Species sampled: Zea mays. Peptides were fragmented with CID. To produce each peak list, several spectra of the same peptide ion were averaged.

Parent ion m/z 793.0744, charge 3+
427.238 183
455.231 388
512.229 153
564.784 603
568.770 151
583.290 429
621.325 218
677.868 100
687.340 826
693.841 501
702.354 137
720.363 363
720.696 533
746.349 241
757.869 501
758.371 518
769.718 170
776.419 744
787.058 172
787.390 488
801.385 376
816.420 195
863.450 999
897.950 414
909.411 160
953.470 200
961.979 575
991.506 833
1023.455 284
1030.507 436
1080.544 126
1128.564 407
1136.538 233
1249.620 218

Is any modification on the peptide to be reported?
Nope.

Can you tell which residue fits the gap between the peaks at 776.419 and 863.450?
The match is serine (S): gap 87.031, residue mass 87.032.

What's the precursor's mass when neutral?
The expression (m/z − 1.00728) × 3 evaluates to 2376.201 Da.

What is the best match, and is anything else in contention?
AFVHQYYNILHQSPELVYR (prob. 99%)

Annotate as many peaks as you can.
a4+ 427.238
b4+ 455.231
b8++ 512.229
y9++ 564.784
b9++ 568.770
b5+ 583.290
y10++ 621.325
y11++ 677.868
y16+++ 687.340
b11++ 693.841
y17+++ 720.363
y17+++ iso1 720.696
b6+ 746.349
b12++ 757.869
b12++ iso1 758.371
y6+ 776.419
precursor-H2O+++ 787.058
precursor-NH3+++ 787.390
b13++ 801.385
y13++ 816.420
y7+ 863.450
y14++ 897.950
b7+ 909.411
y15-NH3++ 953.470
y15++ 961.979
y8+ 991.506
b8+ 1023.455
y16++ 1030.507
y9+ 1128.564
b9+ 1136.538
b10+ 1249.620